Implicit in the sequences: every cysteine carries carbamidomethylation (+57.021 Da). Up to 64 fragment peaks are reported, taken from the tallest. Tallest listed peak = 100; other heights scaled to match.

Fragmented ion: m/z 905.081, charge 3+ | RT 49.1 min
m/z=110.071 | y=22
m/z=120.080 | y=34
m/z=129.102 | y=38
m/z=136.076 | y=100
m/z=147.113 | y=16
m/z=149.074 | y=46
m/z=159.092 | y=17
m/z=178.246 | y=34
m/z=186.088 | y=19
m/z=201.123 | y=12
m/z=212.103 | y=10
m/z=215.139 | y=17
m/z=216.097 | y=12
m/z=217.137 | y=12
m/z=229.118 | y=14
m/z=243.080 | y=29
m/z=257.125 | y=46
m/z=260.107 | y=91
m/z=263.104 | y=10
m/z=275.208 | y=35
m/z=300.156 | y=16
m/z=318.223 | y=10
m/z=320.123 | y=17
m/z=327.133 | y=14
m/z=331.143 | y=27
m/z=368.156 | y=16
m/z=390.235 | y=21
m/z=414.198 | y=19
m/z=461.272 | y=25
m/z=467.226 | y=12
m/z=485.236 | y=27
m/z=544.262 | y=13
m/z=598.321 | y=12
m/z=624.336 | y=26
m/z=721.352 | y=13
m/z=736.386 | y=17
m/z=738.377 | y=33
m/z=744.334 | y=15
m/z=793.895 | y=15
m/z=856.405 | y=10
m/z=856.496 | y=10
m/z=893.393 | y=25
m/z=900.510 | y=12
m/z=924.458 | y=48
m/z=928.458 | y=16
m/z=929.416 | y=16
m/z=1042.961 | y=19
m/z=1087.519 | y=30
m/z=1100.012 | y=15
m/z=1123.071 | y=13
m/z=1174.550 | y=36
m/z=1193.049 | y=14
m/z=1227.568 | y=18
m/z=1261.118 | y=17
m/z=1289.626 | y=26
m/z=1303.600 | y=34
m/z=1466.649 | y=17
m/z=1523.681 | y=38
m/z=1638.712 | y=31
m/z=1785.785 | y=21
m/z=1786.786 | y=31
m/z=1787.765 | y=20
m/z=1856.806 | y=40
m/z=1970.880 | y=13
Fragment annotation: y1 at 147.113 | y2 at 275.208 | y3 at 390.235 | y4 at 461.272 | y5 at 624.336 | y6 at 738.377 | y7 at 924.458 | y8 at 1087.519 | y8(2+) at 544.262 | y9 at 1174.550 | y10 at 1303.600 | y11 at 1466.649 | y12 at 1523.681 | y13 at 1638.712 | y14 at 1785.785 | y14(2+) at 893.393 | y15 at 1856.806 | y17(2+) at 1042.961 | y21(2+) at 1227.568 | b2 at 260.107 | b3 at 331.143 | b7 at 744.334 | b9 at 928.458 | y1-18 at 129.102 | y6-17 at 721.352 | b2-17 at 243.080 | int GQ at 186.088 | int LD-28 at 201.123 | int LD at 229.118 | int QAG at 257.125 | int FD at 263.104 | int DIA at 300.156 | int FDG at 320.123 | int GQLD at 414.198 | F immonium at 120.080 | Y immonium at 136.076 | W immonium at 159.092 | y14 isotope at 1786.786
Assignment: MQAGQLDIAFDGYESYWNYADKK
Probability correct: 0.99
PTMs: none | Share of listed intensity explained: 71% | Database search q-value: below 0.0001 | Protein: Exodeoxyribonuclease III (xth, A0A0H5B0A6) | Protein positions: 38-60 | Precursor neutral mass: 2712.221 Da

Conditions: Sample from Prevotella intermedia ATCC 25611 = DSM 20706. Recorded for this sample: strain: ATCC 25611. Protease for the digest: trypsin. The spectra were recorded on Orbitrap Fusion Lumos.